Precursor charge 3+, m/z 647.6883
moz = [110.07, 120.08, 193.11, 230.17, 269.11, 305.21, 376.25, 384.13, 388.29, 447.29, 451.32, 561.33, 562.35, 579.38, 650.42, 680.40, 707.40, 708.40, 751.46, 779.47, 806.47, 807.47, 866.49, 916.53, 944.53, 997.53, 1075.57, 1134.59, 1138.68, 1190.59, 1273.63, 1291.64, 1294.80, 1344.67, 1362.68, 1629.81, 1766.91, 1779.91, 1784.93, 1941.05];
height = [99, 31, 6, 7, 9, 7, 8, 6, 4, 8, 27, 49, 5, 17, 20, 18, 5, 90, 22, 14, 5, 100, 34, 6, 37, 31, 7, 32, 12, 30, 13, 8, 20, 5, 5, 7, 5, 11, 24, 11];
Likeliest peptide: [+304.2071]-AANFVHMDTAQK[+304.2071] - very high
Elemental formula: C73[13C]14H139N19[15N]4O24S
Calculated mass: 1940.0435 Da
Precursor mass error: -0.2 ppm
Intensity explained: 88%
Bonds covered: 11 of 11
Protein's organism: Rattus norvegicus
Precursor neutral mass: 1940.043 Da
Stretches of unproven order: none
Ions assigned: {"110.07": "imm(H)", "120.08": "imm(F)", "269.11": "internal HM", "305.21": "intact tag", "376.25": "b1", "384.13": "internal HMD", "447.29": "b2", "451.32": "y1", "561.33": "b3", "562.35": "y2-17", "579.38": "y2", "650.42": "y3", "680.40": "a4", "708.40": "b4", "751.46": "y4", "779.47": "a5", "807.47": "b5", "866.49": "y5", "916.53": "a6", "944.53": "b6", "997.53": "y6", "1075.57": "b7", "1134.59": "y7", "1190.59": "b8", "1273.63": "b9-18", "1291.64": "b9", "1344.67": "b10-18", "1362.68": "b10", "1941.05": "precursor"}

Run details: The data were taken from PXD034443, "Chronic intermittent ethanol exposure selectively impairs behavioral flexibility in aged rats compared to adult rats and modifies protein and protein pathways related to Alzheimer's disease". Sampled organism(s): Rattus norvegicus. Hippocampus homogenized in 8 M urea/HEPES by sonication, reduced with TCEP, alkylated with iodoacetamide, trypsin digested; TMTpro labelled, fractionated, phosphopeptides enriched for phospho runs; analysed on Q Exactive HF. The protease here was trypsin. The instrument in this experiment was Q Exactive HF.